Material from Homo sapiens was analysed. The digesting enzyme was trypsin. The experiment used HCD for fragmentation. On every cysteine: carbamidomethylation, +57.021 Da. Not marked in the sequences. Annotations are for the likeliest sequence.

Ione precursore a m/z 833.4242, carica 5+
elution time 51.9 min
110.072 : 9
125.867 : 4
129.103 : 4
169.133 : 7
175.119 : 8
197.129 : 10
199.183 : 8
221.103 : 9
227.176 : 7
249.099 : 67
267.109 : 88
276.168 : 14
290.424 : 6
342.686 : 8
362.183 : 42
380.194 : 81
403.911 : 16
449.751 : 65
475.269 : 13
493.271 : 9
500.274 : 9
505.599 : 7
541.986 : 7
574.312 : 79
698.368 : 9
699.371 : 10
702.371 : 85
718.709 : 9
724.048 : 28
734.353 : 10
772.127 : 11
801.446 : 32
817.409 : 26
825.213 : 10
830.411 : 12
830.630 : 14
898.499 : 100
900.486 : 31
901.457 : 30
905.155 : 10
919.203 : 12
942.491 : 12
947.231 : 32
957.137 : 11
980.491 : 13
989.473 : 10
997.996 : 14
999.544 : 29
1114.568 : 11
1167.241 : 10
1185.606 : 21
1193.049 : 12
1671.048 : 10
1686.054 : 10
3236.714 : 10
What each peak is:
175.12 y1
574.31 y5
702.37 y6
801.45 y7
898.50 y8
449.75 y8^2
999.54 y9
500.27 y9^2
1114.57 y10
1185.61 y11
698.37 y13^2
724.05 y19^3
267.11 b2
380.19 b3
249.10 b2-H2O
362.18 b3-H2O
475.27 b4-H2O
169.13 int. PV-CO
197.13 int. PV
199.18 int. IL-CO
227.18 int. IL
110.07 imm. H
Interpretation: EHILATGSYDEHILLWDTRNM[Oxidation]KQPLADTPVQGGVWR (strong)
PTMs: oxidation on M21
Formula: C185H284N52O56S
Calculated mass: 4162.0694 Da
Intensity explained: 66%
Cleavages seen: 12 of 35
Protein's organism: Homo sapiens
Precursor neutral mass: 4162.085 Da
Residues whose order the peaks leave open: E1-H2, L4-D17, T18-Q23, P24-L25, G32-W35